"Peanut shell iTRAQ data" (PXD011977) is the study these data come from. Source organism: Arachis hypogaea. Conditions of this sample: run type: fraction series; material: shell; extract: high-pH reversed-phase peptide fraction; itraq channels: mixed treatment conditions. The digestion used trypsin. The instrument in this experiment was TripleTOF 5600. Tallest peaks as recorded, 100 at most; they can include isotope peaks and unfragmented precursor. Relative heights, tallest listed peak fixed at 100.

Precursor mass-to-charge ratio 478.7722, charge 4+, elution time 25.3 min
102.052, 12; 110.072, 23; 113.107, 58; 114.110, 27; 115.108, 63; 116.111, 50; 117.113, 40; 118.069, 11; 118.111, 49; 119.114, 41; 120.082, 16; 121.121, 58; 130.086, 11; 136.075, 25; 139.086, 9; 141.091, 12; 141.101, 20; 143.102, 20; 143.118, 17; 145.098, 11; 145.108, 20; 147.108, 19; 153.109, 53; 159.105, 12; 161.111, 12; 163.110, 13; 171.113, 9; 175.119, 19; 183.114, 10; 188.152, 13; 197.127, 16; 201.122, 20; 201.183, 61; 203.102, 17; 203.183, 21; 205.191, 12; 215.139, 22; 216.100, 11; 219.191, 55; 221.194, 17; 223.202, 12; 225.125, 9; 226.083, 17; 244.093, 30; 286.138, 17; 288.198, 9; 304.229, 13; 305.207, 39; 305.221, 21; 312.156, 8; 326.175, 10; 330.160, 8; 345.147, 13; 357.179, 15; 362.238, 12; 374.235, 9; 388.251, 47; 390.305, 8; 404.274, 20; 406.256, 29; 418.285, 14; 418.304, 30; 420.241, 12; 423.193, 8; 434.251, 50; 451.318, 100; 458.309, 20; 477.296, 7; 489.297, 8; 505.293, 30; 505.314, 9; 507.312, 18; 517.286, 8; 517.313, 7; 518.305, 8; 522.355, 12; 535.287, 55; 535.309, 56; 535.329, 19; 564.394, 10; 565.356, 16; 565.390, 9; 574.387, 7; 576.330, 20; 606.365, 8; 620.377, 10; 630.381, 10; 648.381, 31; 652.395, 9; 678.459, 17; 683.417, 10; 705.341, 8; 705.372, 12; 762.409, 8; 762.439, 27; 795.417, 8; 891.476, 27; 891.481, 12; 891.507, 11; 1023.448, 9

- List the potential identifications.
  1. [iTRAQ8plex]-TEINELTENLK[iTRAQ8plex], 90%

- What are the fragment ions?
  tag reporter 113.107, tag reporter 114.110, tag reporter 115.108, tag reporter 116.111, tag reporter 117.113, tag reporter 118.111, tag reporter 119.114, tag reporter 121.121, b1 406.256, y1 451.318, a2 507.312, b2-H2O 517.286, b2 535.309, y2 564.394, b3-H2O 630.381, b3 648.381, b4 762.439, b5 891.476, y5-NH3 891.507